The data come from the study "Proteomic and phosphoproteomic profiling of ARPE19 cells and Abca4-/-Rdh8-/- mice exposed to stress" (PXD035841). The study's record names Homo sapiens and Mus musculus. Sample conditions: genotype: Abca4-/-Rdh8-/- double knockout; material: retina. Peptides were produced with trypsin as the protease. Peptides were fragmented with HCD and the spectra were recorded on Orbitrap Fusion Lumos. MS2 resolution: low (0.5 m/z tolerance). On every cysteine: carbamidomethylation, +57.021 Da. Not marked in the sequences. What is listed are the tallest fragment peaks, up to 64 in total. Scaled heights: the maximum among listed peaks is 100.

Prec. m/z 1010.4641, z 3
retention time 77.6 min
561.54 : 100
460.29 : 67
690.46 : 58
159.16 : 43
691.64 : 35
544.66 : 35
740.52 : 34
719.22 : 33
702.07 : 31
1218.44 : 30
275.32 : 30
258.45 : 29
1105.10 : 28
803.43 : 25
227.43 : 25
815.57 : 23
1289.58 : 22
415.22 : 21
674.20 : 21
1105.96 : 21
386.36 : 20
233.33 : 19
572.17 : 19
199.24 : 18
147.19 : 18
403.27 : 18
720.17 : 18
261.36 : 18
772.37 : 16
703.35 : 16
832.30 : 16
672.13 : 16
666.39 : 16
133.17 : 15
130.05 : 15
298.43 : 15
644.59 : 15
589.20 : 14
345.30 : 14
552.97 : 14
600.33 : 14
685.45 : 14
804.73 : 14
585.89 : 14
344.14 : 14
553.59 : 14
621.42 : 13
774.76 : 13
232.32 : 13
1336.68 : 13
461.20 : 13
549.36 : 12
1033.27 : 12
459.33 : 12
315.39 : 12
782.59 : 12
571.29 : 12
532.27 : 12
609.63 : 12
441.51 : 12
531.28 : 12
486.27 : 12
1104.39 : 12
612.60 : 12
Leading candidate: FLDDNNIVTSSGDTTCALWDIETGQQK as its M+1 isotope (50%)
Fragment matches:
m/z 561.54: y5
m/z 460.29: y4
m/z 690.46: y6
m/z 159.16: Imm-W
m/z 740.52: b14^2
m/z 719.22: b6
m/z 275.32: y2
m/z 803.43: y7
m/z 386.36: y3-NH3
m/z 233.33: a2
m/z 147.19: y1
m/z 403.27: y3
m/z 720.17: b6 isotope
m/z 261.36: b2
m/z 832.30: b7
m/z 130.05: y1-NH3
m/z 552.97: y9^2
m/z 461.20: y4 isotope
m/z 609.63: y10^2